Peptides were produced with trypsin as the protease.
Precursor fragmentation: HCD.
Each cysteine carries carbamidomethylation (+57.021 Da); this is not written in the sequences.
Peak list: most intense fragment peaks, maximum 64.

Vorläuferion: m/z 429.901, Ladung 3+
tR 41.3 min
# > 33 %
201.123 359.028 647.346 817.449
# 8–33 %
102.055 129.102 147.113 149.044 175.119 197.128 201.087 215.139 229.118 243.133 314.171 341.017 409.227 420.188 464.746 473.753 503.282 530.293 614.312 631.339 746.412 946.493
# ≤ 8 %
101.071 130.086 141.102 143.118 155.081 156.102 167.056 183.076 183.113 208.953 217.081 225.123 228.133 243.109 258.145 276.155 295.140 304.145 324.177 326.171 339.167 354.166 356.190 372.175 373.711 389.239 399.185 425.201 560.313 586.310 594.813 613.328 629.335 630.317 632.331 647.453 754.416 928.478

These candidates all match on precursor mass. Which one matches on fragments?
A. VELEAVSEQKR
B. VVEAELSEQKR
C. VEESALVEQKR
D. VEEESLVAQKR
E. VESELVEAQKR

Answer: A

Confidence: 99%
Annotated peaks: 175.119: y1 | 560.313: y4 | 647.346: y5 | 324.177: y5(2+) | 746.412: y6 | 373.711: y6(2+) | 817.449: y7 | 409.227: y7(2+) | 946.493: y8 | 473.753: y8(2+) | 530.293: y9(2+) | 594.813: y10(2+) | 229.118: b2 | 629.335: y5-H2O | 630.317: y5-NH3 | 928.478: y8-H2O | 464.746: y8-H2O(2+) | 201.123: a2 | 183.076: int(EA-H2O) | 201.087: int(EA) | 215.139: int(EL-CO) | 217.081: int(SE) | 225.123: int(EL-H2O) | 243.133: int(EL) | 258.145: int(AVS) | 314.171: int(LEA) | 354.166: int(ELE-H2O) | 372.175: int(ELE) | 101.071: imm. Q | 102.055: imm. E